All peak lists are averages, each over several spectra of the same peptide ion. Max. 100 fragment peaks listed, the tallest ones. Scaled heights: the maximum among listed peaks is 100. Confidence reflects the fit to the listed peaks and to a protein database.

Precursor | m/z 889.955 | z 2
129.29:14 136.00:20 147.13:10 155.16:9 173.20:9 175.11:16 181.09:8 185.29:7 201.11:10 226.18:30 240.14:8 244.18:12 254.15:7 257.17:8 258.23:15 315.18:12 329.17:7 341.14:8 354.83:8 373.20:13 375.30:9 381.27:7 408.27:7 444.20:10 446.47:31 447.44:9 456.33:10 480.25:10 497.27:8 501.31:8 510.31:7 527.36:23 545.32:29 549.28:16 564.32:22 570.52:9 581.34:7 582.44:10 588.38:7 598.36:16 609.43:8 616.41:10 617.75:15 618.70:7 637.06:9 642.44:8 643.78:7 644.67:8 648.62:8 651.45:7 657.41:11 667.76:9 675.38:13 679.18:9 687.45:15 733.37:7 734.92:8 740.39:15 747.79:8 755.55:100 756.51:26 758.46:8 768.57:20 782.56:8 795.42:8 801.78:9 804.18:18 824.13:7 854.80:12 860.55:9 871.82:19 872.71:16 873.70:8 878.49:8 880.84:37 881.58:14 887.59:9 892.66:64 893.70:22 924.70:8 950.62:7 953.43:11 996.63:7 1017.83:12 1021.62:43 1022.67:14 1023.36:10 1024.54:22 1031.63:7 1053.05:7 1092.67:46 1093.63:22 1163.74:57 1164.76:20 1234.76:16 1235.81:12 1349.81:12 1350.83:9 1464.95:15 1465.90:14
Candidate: ATAADDAAAEHPLVASLR, probability 0.99
Mods: none | Calculated mass: 1777.8959 Da
Matched peaks:
175.11: y1
375.30: y3
446.47: y4
755.55: y7
892.66: y8
1021.62: y9
1092.67: y10
1163.74: y11
582.44: y11^2+
1234.76: y12
1349.81: y13
1464.95: y14
768.57: y15^2+
804.18: y16^2+
854.80: y17^2+
173.20: b2
244.18: b3
315.18: b4
616.41: b7
687.45: b8
758.46: b9
887.59: b10
1024.54: b11
155.16: b2-18
226.18: b3-18
598.36: b7-18
740.39: b9-18
588.38: a7
527.36: y5-18 or b6-18
545.32: b6 or y5
880.84: precursor-18^2+
447.44: y4 isotope
756.51: y7 isotope
893.70: y8 isotope
1022.67: y9 isotope
1093.63: y10 isotope
1164.76: y11 isotope
1235.81: y12 isotope
1350.83: y13 isotope
1465.90: y14 isotope

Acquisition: The sample was prepared from Zea mays. Fragmentation used: HCD. Fragments were measured at unit resolution, so match them within 0.5 m/z.